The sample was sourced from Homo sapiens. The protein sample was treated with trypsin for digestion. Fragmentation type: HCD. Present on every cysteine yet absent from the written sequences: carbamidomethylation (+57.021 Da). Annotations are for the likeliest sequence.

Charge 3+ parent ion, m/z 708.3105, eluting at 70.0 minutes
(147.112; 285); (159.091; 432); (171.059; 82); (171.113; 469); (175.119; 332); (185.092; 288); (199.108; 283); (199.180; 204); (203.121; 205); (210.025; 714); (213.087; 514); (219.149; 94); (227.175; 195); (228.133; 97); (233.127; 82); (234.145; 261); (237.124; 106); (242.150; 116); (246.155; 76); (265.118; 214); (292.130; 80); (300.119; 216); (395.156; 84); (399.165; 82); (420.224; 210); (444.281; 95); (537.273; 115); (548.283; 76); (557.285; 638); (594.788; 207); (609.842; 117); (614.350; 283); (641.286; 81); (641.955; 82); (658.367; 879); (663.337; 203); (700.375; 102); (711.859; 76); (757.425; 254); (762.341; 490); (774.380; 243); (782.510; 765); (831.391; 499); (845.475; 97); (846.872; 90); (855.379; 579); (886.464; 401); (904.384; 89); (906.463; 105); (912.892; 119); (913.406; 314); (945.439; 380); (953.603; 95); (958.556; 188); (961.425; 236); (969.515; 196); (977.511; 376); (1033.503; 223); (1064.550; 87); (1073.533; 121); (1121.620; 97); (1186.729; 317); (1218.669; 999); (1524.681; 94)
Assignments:
y(1) +K 147.112
y(2) +S 234.145
y(3) +W 420.224
y(4) +Q 548.283
y(6) +PE 774.380
y(7) +G 831.391
y(8) +N 945.439
y(9) +K 1073.533
y(9)²⁺ 537.273
y(10)²⁺ +D 594.788
y(13)²⁺ +GYD 762.341
y(14)²⁺ +W 855.379
y(15)²⁺ +D 912.892
y(16)²⁺ +P 961.425
y(16)³⁺ 641.286
y(14)-NH3²⁺ 846.872
y(15)-NH3²⁺ 904.384
internal SPD 300.119
internal PDW 399.165
W immonium 159.091
Putative peptide: [Carbamyl]-ASPDWGYDDKNGPEQWSK
Posterior probability: 0.99
Modifications: carbamylation on the N-terminus
Chemical formula: C93H127N25O33
Monoisotopic mass: 2121.9028 Da
Mass error: +3.2 ppm
Bonds covered: 13 of 17
Source protein: Carbonic anhydrase 1 (CA1, P00915)
Species: Homo sapiens
Measured neutral mass: 2121.910 Da
Order taken from the database: A1-S2, G6-D8, P13-E14